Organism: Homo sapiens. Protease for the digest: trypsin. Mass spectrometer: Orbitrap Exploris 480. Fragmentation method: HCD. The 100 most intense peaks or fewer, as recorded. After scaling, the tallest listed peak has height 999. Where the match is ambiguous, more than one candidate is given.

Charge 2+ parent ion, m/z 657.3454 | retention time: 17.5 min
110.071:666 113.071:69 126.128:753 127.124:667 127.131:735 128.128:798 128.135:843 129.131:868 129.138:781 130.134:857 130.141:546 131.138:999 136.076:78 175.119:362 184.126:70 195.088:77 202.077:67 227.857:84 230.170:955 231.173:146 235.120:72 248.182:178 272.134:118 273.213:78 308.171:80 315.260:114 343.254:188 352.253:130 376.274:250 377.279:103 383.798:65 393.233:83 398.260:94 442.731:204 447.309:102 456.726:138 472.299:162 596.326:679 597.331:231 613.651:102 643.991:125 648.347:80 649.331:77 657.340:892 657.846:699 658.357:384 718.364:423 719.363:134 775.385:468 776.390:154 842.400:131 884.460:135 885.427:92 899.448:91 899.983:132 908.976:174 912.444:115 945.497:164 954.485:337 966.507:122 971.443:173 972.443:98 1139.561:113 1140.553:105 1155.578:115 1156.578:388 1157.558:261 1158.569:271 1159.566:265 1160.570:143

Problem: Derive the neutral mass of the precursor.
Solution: 1312.676 Da, i.e. (m/z − 1.00728) × 2.

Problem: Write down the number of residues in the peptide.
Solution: Length: 9 residues.

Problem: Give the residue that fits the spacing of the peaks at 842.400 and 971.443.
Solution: Observed difference: 129.043. Matching residue: glutamate (E). Residue mass: 129.043.

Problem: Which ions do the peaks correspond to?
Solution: 175.119 y1+, 596.326 y5+, 842.400 y7+, 971.443 y8+, 343.254 b1+, 472.299 b2+, 718.364 b4+, 775.385 b5+, 912.444 b6+, 456.726 b6++, 1139.561 b8+, 272.134 y2-NH3+, 315.260 a1+, 657.340 precursor++, 195.088 internal-GH, 308.171 internal-GHL, 110.071 imm H, 230.170 whole tag, 126.128 tag reporter, 127.124 tag reporter, 127.131 tag reporter, 128.128 tag reporter, 128.135 tag reporter, 129.131 tag reporter, 129.138 tag reporter, 130.134 tag reporter, 130.141 tag reporter, 131.138 tag reporter, 231.173 whole tag M+1, 597.331 y5+ M+1, 657.846 precursor++ M+1, 719.363 b4+ M+1, 776.390 b5+ M+1, 972.443 y8+ M+1

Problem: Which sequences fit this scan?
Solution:
1) (tmt)-LEMDGHLNR (0.99)